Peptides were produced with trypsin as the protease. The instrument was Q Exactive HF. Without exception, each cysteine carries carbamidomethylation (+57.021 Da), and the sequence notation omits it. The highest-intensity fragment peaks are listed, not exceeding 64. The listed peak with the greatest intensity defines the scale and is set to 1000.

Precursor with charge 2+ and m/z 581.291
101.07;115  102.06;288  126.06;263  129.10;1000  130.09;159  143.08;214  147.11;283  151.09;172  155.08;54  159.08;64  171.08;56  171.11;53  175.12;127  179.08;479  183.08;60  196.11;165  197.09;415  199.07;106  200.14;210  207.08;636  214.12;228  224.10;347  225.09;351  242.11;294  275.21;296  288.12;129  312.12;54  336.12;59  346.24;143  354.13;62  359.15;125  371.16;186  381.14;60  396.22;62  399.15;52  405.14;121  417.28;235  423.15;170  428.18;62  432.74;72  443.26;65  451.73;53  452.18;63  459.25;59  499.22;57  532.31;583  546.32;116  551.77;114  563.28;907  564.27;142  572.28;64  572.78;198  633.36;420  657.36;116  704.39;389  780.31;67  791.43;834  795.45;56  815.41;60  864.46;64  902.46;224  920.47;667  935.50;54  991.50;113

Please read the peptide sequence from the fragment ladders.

The precursor ion (m/z 581.291, charge 2+) has a neutral mass of 1160.567 Da.

The y-ion series, read from the C-terminus, with a start of 19.018 (water plus a proton):
y1 147.11: +128.09 = K
y2 275.21: +128.10 = K
y3 346.24: +71.03 = A
y4 417.28: +71.04 = A
y5 546.32: +129.04 = E
y6 633.36: +87.04 = S
y7 704.39: +71.03 = A
y8 791.43: +87.04 = S
y9 920.47: +129.04 = E
y10 991.50: +71.03 = A
Whole peptide (MH+) minus the last y ion: 170.07 = Q with the terminal +42.01

Start at 1.007 (a proton) and follow the b series from the N-terminus:
b1 171.08: +170.07 = Q with the terminal +42.01
b2 242.11: +71.03 = A
b3 371.16: +129.05 = E

This spectrum was matched to [Acetyl]-QAESASEAAKK, which has a computed mass of 1160.567 Da.

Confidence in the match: high
Peaks accounted for: y(1)-H2O at 129.10; y(8) at 791.43; y(9) at 920.47; y(6) at 633.36; y(7) at 704.39; b(2)-NH3 at 225.09; b(2)-H2O at 224.10; y(2) at 275.21; b(2) at 242.11; immonium E at 102.06; y(1) at 147.11; y(4) at 417.28; a(2) at 214.12; y(9)-H2O at 902.46; a(1) at 143.08; internal AK at 200.14; p-NH3²⁺ at 572.78; b(3) at 371.16; y(1)-NH3 at 130.09; y(3) at 346.24; internal AES at 288.12; internal AESA at 359.15; y(5) at 546.32; immonium Q at 101.07; y(10) at 991.50; internal SA at 159.08; p-H2O²⁺ at 572.28; b(3)-NH3 at 354.13; y(8)²⁺ at 396.22; b(1) at 171.08; y(9)-H2O²⁺ at 451.73